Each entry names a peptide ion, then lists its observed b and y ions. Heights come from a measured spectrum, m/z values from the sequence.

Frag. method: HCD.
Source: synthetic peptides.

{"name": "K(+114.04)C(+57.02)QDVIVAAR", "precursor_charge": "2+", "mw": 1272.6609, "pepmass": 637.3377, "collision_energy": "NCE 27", "peak_mz": [175.119, 246.156, 317.193, 403.176, 416.262, 516.269, 529.346, 531.234, 646.261, 743.441, 745.330, 858.414, 871.500, 957.482, 1028.519, 1031.530, 1099.556], "rel_int": [13, 14, 46, 29, 41, 6, 40, 15, 12, 43, 21, 22, 100, 22, 8, 56, 7], "assignment": ["y1", "y2", "y3", "b2", "y4", "y9++", "y5", "b3", "b4", "y7", "b5", "b6", "y8", "b7", "b8", "y9", "b9"]}

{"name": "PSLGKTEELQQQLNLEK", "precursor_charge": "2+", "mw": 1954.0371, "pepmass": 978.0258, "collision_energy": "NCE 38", "peak_mz": [147.113, 185.092, 276.155, 298.176, 355.198, 389.239, 483.293, 503.282, 542.288, 616.366, 713.383, 842.425, 955.509, 1000.542, 1083.568, 1113.626, 1242.669, 1472.759], "rel_int": [38, 100, 40, 25, 16, 42, 26, 47, 14, 26, 17, 21, 22, 13, 30, 12, 11, 17], "assignment": ["y1", "b2", "y2", "b3", "b4", "y3", "b5", "y4", "b10++", "y5", "b7", "b8", "b9", "y8", "b10", "y9", "y10", "y12"]}

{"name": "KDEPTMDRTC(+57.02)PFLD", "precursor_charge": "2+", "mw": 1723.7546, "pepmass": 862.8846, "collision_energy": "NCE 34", "peak_mz": [134.045, 244.129, 247.129, 373.172, 394.197, 470.225, 491.250, 571.272, 617.763, 651.281, 666.290, 702.313, 739.824, 796.366, 817.340, 908.429, 1023.456, 1074.488, 1154.497, 1234.519, 1255.545, 1352.597, 1481.640], "rel_int": [3, 62, 29, 100, 8, 5, 46, 3, 28, 8, 23, 8, 49, 28, 11, 45, 23, 5, 18, 6, 15, 89, 9], "assignment": ["y1", "b2", "y2", "b3", "y3", "b4", "y4", "b5", "b10++", "y5", "b11++", "b6", "b12++", "b13++", "b7", "y7", "y8", "b9", "y9", "b10", "y10", "y11", "y12"]}

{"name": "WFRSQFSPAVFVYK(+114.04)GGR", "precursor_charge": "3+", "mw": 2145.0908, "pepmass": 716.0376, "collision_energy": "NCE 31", "peak_mz": [175.119, 232.140, 289.162, 347.685, 397.219, 470.754, 518.754, 531.300, 554.272, 603.806, 677.341, 694.363, 705.347, 793.432, 852.415, 939.447, 940.500, 1039.568, 1107.537, 1110.605, 1206.605, 1353.674], "rel_int": [8, 3, 24, 12, 8, 7, 21, 26, 36, 20, 18, 100, 6, 67, 13, 42, 99, 27, 39, 12, 29, 9], "assignment": ["y1", "y2", "y3", "y5++", "y6++", "y7++", "b8++", "y4", "b9++", "b10++", "b11++", "y5", "b5", "y6", "b6", "b7", "y7", "y8", "b9", "y9", "b10", "b11"]}

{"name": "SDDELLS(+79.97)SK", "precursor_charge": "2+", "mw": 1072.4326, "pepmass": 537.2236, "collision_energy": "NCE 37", "peak_mz": [147.113, 203.066, 234.145, 318.093, 401.143, 447.136, 514.227, 627.311, 871.381], "rel_int": [74, 100, 35, 64, 24, 16, 7, 17, 9], "assignment": ["y1", "b2", "y2", "b3", "y3", "b4", "y4", "y5", "y7"]}

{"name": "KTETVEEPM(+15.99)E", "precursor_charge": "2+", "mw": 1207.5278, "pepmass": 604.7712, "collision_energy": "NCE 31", "peak_mz": [148.060, 295.096, 359.193, 392.149, 409.201, 457.727, 521.191, 531.245, 559.309, 688.351, 817.394, 914.447, 1061.482], "rel_int": [55, 21, 4, 100, 4, 6, 2, 6, 16, 16, 65, 4, 16], "assignment": ["y1", "y2", "b3", "y3", "b7++", "b8++", "y4", "b9++", "b5", "b6", "b7", "b8", "b9"]}